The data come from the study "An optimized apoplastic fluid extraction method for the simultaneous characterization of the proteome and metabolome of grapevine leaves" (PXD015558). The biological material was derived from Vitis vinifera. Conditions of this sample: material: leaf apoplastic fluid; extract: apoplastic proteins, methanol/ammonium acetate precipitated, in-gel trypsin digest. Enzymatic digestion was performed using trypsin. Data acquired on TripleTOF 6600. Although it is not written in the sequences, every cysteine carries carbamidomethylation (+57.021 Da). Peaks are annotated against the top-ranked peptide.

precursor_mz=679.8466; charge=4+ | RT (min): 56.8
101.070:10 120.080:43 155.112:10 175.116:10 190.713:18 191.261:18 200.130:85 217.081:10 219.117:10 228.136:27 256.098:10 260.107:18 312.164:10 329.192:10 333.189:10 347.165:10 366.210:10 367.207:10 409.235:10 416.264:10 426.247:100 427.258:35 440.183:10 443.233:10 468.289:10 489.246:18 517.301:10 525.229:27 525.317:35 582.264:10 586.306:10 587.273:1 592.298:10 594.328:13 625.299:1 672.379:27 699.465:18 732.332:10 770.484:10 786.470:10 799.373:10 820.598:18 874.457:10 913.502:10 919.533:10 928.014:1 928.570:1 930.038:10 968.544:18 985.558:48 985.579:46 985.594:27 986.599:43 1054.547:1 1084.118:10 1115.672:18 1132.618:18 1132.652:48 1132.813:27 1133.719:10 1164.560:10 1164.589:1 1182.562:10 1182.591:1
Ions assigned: 175.116 -> y1, 329.192 -> y3, 426.247 -> y4, 525.317 -> y5, 672.379 -> y6, 913.502 -> y8, 219.117 -> b2, 347.165 -> b3, 489.246 -> b5, 1054.547 -> b10, 1182.591 -> b11, 312.164 -> y3-17, 409.235 -> y4-17, 1164.589 -> b11-18, 101.070 -> immonium Q, 120.080 -> immonium F, 427.258 -> y4 iso1
Putative peptide: AFQAAIDHLSQFASDGGSQLFVPPGR 90%
Chemical formula: C122H182N34O37 | Mass error: +6.2 ppm | Intensity explained: 30% | Bonds covered: 11 of 25 | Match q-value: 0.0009 | Source protein: Polygalacturonase (VitviT2T_001699, A0ABY9BGC7) | Location: 71-96 | Stretches of unproven order: A1-F2, I6-S10, F12-S18, Q19-L20, P24-G25